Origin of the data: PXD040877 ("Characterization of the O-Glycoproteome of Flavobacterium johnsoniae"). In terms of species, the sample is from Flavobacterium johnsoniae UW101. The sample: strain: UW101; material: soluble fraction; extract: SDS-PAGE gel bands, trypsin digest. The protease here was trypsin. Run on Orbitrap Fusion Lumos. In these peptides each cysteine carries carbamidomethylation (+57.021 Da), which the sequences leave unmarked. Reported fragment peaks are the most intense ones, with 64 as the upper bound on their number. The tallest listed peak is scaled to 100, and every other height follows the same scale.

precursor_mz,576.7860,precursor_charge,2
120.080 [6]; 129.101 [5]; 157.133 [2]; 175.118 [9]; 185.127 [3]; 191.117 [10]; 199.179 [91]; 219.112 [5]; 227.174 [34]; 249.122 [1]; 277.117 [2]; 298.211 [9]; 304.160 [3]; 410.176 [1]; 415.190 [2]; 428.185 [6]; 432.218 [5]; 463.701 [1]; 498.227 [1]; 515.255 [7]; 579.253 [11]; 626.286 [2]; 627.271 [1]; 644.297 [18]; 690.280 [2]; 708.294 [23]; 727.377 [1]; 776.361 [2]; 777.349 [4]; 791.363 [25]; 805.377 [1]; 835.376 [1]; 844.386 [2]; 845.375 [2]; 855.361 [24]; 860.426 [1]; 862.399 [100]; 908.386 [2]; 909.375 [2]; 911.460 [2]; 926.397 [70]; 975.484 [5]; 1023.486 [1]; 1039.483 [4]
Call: LIAFEM[+15.9949]QER
Certainty: very strong
Modifications: oxidation on M6
Elemental formula: C50H81N13O16S
Matched intensity: 94%
Cleavages seen: 8 of 8
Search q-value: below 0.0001
Ions assigned:
120.080 [6] = immonium F; 129.101 [5] = unassigned; 157.133 [2] = int IA-CO; 175.118 [9] = y1; 185.127 [3] = int IA; 191.117 [10] = int AF-CO; 199.179 [91] = a2; 219.112 [5] = int AF; 227.174 [34] = b2; 249.122 [1] = int FE-CO; 277.117 [2] = int FE; 298.211 [9] = b3; 304.160 [3] = y2; 410.176 [1] = unassigned; 415.190 [2] = y3-NH3; 428.185 [6] = y6^2; 432.218 [5] = y3; 463.701 [1] = y7^2; 498.227 [1] = unassigned; 515.255 [7] = y4-CH4SO; 579.253 [11] = y4; 626.286 [2] = unassigned; 627.271 [1] = unassigned; 644.297 [18] = y5-CH4SO; 690.280 [2] = y5-H2O; 708.294 [23] = y5; 727.377 [1] = unassigned; 776.361 [2] = unassigned; 777.349 [4] = unassigned; 791.363 [25] = y6-CH4SO; 805.377 [1] = unassigned; 835.376 [1] = unassigned; 844.386 [2] = unassigned; 845.375 [2] = unassigned; 855.361 [24] = y6; 860.426 [1] = unassigned; 862.399 [100] = y7-CH4SO; 908.386 [2] = y7-H2O; 909.375 [2] = y7-NH3; 911.460 [2] = unassigned; 926.397 [70] = y7; 975.484 [5] = y8-CH4SO; 1023.486 [1] = unassigned; 1039.483 [4] = y8